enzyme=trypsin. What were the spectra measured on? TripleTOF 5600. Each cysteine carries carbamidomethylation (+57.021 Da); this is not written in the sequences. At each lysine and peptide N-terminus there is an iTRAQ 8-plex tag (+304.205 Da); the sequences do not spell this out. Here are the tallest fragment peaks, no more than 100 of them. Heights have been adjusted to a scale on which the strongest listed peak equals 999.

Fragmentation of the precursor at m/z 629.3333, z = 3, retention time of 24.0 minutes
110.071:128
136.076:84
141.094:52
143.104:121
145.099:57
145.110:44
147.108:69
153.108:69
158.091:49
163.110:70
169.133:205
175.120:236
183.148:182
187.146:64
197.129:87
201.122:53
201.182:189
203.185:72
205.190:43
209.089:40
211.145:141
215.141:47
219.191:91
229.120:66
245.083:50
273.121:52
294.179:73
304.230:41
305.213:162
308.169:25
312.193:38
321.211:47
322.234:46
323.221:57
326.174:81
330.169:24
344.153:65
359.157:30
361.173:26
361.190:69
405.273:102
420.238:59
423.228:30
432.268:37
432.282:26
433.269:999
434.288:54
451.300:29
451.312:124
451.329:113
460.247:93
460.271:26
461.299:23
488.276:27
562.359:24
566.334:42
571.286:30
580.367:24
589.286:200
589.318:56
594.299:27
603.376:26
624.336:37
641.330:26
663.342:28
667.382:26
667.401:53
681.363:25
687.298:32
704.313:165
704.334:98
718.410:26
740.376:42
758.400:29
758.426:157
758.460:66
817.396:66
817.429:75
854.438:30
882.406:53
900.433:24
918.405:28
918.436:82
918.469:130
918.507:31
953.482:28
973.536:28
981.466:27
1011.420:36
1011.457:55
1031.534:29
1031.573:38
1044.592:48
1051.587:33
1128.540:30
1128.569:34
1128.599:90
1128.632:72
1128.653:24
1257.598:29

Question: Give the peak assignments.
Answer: y1+ (175.120), y3+ (361.190), y4+ (460.247), y5+ (589.286), y6+ (704.313), y7+ (817.396), y8+ (918.469), y9+ (1031.534), y10+ (1128.599), b1+ (433.269), b4+ (758.426), y1-NH3+ (158.091), y2-NH3+ (273.121), y3-NH3+ (344.153), y5-H2O+ (571.286), y6-NH3+ (687.298), y8-H2O+ (900.433), b7-H2O+ (1051.587), a1+ (405.273), whole tag (305.213)

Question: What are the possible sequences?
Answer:
  QPVEPLTLDEVADR, probability 0.99

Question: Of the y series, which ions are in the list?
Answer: y1, y3, y4, y5, y6, y7, y8, y9 and y10.

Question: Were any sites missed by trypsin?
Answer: Missed cleavages: none.

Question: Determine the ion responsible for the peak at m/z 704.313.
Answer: The m/z 704.313 peak is y6+, meaning the last 6 residues (DEVADR), charge 1+.

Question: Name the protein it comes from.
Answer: Glucose-6-phosphate isomerase (Ahy_A07g033410, A0A445C981), residues 566 to 579.